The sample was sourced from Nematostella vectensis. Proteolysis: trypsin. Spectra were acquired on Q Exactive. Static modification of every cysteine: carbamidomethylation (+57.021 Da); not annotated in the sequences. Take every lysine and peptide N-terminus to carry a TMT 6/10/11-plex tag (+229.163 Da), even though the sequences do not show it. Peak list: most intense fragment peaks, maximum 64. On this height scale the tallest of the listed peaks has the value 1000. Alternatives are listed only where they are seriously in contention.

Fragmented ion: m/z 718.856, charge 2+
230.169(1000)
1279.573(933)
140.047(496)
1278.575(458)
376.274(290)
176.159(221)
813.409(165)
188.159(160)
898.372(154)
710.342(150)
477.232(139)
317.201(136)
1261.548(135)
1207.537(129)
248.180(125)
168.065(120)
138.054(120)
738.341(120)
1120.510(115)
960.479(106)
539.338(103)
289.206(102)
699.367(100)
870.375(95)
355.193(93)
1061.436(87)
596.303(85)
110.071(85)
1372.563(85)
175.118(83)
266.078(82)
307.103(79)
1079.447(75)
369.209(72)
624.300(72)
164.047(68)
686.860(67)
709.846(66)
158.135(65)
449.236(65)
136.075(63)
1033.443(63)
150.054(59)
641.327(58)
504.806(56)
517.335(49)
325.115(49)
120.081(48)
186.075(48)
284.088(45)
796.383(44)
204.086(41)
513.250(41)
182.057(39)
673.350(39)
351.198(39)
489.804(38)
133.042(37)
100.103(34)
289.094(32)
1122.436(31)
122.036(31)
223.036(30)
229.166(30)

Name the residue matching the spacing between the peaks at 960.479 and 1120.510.
The two peaks differ by 160.031; this matches cysteine (C) with carbamidomethylation, residue mass 160.031.

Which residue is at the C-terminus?
It is lysine (K).

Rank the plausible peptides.
SCFNCYK
ID confidence: 99%

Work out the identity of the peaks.
y1 (376.274), y2 (539.338), y3 (699.367), y4 (813.409), y5 (960.479), y6 (1120.510), b1 (317.201), b2 (477.232), b3 (624.300), b4 (738.341), b5 (898.372), b6 (1061.436), y4-NH3 (796.383), a1 (289.206), a2 (449.236), a3 (596.303), a5 (870.375), a6 (1033.443), p-H2O 2+ (709.846), p-NH3 2+ (710.342), imm(F) (120.081), imm(C(cam)) (133.042), imm(Y) (136.075), cleaved tag (230.169)

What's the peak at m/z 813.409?
The peak at m/z 813.409 is the ion y4, which here means the last 4 residues (NCYK), charge 1+.